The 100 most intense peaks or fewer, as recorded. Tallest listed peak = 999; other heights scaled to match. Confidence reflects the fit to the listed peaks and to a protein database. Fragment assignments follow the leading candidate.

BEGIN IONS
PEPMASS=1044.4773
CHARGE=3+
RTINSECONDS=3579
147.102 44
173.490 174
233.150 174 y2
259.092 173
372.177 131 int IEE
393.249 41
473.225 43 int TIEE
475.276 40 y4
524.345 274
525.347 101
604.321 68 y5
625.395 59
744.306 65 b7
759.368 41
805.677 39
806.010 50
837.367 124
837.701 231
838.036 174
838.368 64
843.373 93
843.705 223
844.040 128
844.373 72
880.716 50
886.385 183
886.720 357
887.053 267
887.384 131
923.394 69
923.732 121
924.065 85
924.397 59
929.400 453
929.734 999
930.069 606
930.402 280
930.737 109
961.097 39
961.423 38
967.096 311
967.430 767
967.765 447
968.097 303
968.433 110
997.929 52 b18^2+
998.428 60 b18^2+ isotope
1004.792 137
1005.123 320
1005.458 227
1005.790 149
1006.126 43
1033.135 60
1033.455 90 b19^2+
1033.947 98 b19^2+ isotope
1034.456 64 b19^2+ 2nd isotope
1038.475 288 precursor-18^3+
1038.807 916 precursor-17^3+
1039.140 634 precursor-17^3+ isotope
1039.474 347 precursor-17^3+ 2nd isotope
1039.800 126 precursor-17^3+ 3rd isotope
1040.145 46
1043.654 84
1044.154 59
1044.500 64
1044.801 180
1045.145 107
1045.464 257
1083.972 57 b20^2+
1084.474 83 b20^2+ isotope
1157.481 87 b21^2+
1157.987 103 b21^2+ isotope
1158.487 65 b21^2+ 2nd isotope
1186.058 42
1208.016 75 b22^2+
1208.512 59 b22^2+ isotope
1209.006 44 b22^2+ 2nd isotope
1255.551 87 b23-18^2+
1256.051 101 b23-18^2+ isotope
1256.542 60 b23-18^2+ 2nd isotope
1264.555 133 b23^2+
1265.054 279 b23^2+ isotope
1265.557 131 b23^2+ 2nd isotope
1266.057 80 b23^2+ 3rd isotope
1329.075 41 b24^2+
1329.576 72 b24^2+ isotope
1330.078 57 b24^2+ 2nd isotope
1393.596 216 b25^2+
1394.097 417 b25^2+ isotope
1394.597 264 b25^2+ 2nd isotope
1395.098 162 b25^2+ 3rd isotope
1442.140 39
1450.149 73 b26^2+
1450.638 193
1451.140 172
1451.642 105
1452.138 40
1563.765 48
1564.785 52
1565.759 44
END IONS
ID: VADEDDVDNEEAALLHEEATM[Oxidation]TIEELLT, probability 90%
Theoretical neutral mass: 3130.4024 Da | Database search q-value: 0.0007 | From protein: Protein phosphatase 1G (PPM1G, O15355) | Location: 131-158 | Specificity: one end was not made by the enzyme | Order not fixed by the main ion series: V1-V7, D8-E18, L27-T28

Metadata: Species of origin: Homo sapiens. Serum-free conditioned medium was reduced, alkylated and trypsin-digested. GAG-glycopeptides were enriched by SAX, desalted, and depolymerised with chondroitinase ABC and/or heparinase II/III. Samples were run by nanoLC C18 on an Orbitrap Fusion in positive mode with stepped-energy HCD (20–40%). Sample details: strain: SH-SY5Y; material: conditioned culture medium (secretome); genotype: wild type; medium: serum-free RPMI. Proteins were cut into peptides with trypsin. The peptide ions were fragmented by HCD; the mass spectrometer was Orbitrap Fusion.